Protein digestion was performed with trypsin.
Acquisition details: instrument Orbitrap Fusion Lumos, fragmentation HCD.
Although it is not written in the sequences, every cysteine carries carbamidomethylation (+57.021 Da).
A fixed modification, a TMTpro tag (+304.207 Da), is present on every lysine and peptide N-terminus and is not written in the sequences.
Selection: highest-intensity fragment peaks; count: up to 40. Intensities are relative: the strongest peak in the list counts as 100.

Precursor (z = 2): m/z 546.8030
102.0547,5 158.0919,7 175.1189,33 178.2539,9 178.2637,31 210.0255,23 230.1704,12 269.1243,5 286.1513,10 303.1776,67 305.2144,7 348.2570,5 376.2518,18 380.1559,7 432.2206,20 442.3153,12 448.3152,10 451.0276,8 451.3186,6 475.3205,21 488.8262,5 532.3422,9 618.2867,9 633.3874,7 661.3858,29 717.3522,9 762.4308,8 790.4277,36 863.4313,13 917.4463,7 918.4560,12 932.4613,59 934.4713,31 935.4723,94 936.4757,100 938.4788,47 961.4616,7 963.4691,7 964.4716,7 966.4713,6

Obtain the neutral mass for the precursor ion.
Result 1091.591 Da; calc: (m/z − 1.00728) × 2.

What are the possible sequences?
1. AVGEEQR (almost certain)

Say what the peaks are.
{"immonium E": 102.05, "y1-NH3": 158.09, "y1": 175.12, "y2-NH3": 286.15, "y2": 303.18, "intact tag": 305.21, "a1": 348.26, "b1": 376.25, "y3": 432.22, "b2": 475.32, "b3": 532.34, "y5": 618.29, "a4": 633.39, "b4": 661.39, "y6": 717.35, "a5": 762.43, "b5": 790.43}

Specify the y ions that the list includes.
y1, y2, y3, y5 and y6.

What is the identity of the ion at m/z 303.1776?
You are looking at y2 at m/z 303.1776, which corresponds to the last 2 residues (QR), charge 1+.